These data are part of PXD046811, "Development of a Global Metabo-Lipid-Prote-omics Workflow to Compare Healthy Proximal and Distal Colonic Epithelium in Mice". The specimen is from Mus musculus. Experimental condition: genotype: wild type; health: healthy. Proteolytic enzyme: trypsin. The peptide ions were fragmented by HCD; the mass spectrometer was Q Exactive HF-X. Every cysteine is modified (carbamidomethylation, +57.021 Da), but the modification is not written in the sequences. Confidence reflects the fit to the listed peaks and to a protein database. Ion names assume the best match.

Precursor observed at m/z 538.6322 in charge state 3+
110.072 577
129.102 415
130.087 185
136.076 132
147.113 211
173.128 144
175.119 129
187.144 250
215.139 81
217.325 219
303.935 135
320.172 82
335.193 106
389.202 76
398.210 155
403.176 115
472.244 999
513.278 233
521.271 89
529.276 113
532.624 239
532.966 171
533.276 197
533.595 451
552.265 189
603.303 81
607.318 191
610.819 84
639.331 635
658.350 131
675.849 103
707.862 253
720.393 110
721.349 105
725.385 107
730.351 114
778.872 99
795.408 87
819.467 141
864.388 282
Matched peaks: imm(H) = 110.07, y1-H2O = 129.10, y1-NH3 = 130.09, imm(Y) = 136.08, y1 = 147.11, b2 = 320.17, y7-H2O^2 = 389.20, y7^2 = 398.21, prec-H2O^3 = 532.62, y10-NH3^2 = 533.28, y6 = 658.35, b12-H2O^2 = 675.85, b6 = 720.39, b13-H2O^2 = 725.39, y7 = 795.41, b7 = 819.47
Sequence: YRVLSTVHTHSSVK
Reliability: strong, 90%
Formula: C71H116N22O21; Precursor error: +3.9 ppm; Intensity explained: 36%; Backbone bonds with an ion: 5 of 13; Source protein: Aminoacyl tRNA synthase complex-interacting multifunctional protein 2 (Aimp2, Q8R010); Protein's organism: Mus musculus; Order not shown by the fragments: Y1-R2, V3-T6, T9-V13